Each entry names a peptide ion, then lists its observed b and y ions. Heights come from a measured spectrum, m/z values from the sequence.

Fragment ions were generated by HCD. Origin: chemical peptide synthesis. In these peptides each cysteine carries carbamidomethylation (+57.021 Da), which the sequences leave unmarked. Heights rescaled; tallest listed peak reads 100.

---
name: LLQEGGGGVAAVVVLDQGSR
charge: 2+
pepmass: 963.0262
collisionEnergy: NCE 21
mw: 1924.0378
msms:
- [175.119, 6.7, "y1"]
- [227.175, 7.4, "b2"]
- [262.151, 5.0, "y2"]
- [319.172, 15.9, "y3"]
- [355.234, 27.5, "b3"]
- [447.231, 24.7, "y4"]
- [484.277, 28.8, "b4"]
- [541.298, 13.5, "b5"]
- [562.258, 51.5, "y5"]
- [598.320, 10.2, "b6"]
- [655.341, 12.5, "b7"]
- [675.342, 61.8, "y6"]
- [712.362, 15.5, "b8"]
- [721.392, 1.9, "y16++"]
- [774.410, 72.6, "y7"]
- [785.913, 8.1, "y17++"]
- [811.431, 71.7, "b9"]
- [849.942, 92.2, "y18++"]
- [873.479, 85.4, "y8"]
- [882.468, 38.1, "b10"]
- [906.484, 11.0, "y19++"]
- [953.505, 38.2, "b11"]
- [972.547, 51.2, "y9"]
- [1043.584, 53.5, "y10"]
- [1052.573, 47.9, "b12"]
- [1114.621, 100.0, "y11"]
- [1151.642, 32.7, "b13"]
- [1213.690, 13.9, "y12"]
- [1250.710, 22.5, "b14"]
- [1270.711, 18.8, "y13"]
- [1327.733, 15.5, "y14"]
- [1363.794, 13.6, "b15"]
- [1384.754, 19.1, "y15"]
- [1441.776, 34.6, "y16"]
- [1478.821, 6.2, "b16"]
- [1570.818, 20.9, "y17"]
- [1606.880, 4.3, "b17"]
- [1663.901, 0.7, "b18"]
- [1698.877, 1.8, "y18"]
- [1750.933, 2.2, "b19"]

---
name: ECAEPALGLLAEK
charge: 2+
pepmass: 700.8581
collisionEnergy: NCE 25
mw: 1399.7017
msms:
- [147.113, 1.2, "y1"]
- [276.155, 1.7, "y2"]
- [290.081, 14.0, "b2"]
- [347.193, 4.2, "y3"]
- [361.118, 10.0, "b3"]
- [407.755, 0.2, "y8++"]
- [456.282, 17.7, "y9++"]
- [460.277, 3.9, "y4"]
- [490.160, 11.9, "b4"]
- [520.803, 0.8, "y10++"]
- [556.322, 0.2, "y11++"]
- [573.361, 1.4, "y5"]
- [587.213, 0.2, "b5"]
- [630.382, 13.6, "y6"]
- [636.337, 2.2, "y12++"]
- [658.250, 0.8, "b6"]
- [743.466, 6.1, "y7"]
- [771.334, 1.6, "b7"]
- [814.503, 3.6, "y8"]
- [828.356, 0.3, "b8"]
- [911.556, 100.0, "y9"]
- [941.440, 0.9, "b9"]
- [1040.599, 11.0, "y10"]
- [1054.524, 0.6, "b10"]
- [1111.636, 18.2, "y11"]
- [1125.561, 0.4, "b11"]
- [1254.604, 0.3, "b12"]

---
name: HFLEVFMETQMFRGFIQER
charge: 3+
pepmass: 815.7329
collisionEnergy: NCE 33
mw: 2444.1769
msms:
- [175.119, 20.5, "y1"]
- [285.135, 68.0, "b2"]
- [398.219, 4.6, "b3"]
- [527.261, 14.3, "b4"]
- [626.330, 3.0, "b5"]
- [706.859, 11.2, "y11++"]
- [749.394, 3.8, "y6"]
- [771.380, 4.0, "y12++"]
- [773.398, 8.3, "b6"]
- [836.900, 7.9, "y13++"]
- [910.435, 32.9, "y14++"]
- [959.969, 34.8, "y15++"]
- [1024.490, 35.4, "y16++"]
- [1081.032, 100.0, "y17++"]
- [1154.566, 54.3, "y18++"]